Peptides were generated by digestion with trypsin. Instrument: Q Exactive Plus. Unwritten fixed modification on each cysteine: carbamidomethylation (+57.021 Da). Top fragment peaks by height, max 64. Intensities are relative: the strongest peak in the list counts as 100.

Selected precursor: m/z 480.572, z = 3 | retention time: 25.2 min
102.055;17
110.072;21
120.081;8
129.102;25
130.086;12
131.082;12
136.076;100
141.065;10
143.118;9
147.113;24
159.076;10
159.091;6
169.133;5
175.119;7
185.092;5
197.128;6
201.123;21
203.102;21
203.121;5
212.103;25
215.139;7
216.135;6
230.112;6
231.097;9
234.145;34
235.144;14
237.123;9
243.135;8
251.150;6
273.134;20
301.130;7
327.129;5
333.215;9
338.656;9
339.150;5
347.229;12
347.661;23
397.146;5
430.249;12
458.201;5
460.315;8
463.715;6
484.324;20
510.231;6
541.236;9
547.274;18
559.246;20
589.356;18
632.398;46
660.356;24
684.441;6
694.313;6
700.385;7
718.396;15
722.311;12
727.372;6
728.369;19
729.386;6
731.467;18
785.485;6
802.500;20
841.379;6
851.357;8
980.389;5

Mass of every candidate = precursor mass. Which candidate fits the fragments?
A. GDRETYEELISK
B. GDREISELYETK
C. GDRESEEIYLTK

A
Ion types: b and y; matched: 11 for A, 2 for B and 2 for C.

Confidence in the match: 0.99
Fragment annotation:
imm(E)	102.055
y1-H2O	129.102
y1-NH3	130.086
imm(Y)	136.076
y1	147.113
y2-H2O	216.135
y2	234.145
y3	347.229
b4	458.201
y4	460.315
b5-H2O	541.236
y9-H2O^2	547.274
b5	559.246
y5	589.356
a6	694.313
y6-H2O	700.385
y6	718.396
b6	722.311
b7	851.357
b8	980.389